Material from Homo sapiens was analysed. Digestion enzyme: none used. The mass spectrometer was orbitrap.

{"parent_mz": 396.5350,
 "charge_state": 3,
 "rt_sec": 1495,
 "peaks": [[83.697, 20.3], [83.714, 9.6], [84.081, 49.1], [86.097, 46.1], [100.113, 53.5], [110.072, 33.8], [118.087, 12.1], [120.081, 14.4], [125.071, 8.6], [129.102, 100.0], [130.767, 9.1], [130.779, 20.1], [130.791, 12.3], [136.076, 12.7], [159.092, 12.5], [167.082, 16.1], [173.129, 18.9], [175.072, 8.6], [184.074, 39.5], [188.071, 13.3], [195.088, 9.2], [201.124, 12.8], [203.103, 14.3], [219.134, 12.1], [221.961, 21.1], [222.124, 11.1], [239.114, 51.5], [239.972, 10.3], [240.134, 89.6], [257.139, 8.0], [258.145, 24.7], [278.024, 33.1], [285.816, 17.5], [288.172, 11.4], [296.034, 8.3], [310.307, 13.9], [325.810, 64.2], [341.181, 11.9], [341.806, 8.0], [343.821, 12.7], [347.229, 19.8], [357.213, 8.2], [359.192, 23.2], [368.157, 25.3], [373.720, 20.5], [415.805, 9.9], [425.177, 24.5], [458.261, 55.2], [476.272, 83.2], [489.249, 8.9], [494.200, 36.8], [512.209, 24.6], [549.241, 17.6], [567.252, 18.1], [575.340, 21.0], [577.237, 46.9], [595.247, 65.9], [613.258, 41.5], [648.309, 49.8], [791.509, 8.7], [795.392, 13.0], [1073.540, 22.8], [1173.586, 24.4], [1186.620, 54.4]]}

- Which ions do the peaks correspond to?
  {"y1": 118.087, "y2": 219.134, "y3": 347.229, "y4": 476.272, "y5": 575.340, "y5(2+)": 288.172, "b2": 239.114, "b3": 368.157, "b4": 425.177, "b5": 512.209, "b6": 613.258, "y2-18": 201.124, "y4-18": 458.261, "b5-18": 494.200, "b6-18": 595.247, "int. EKT-18": 341.181, "int. VEK": 357.213, "int. EKT": 359.192, "K-17 immonium": 84.081, "H immonium": 110.072}

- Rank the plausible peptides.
  THEGSTVEKTV
ID confidence: 99%

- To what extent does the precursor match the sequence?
  Against the calculated m/z of 396.5349, the error is +0.2 ppm.

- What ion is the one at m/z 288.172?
  You are looking at y5(2+) at m/z 288.172, which corresponds to the last 5 residues (VEKTV), charge 2+.

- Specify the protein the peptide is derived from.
  Immunoglobulin lambda-1 light chain (P0DOX8), residues 200 to 210 (other genes whose proteins hold it: 6).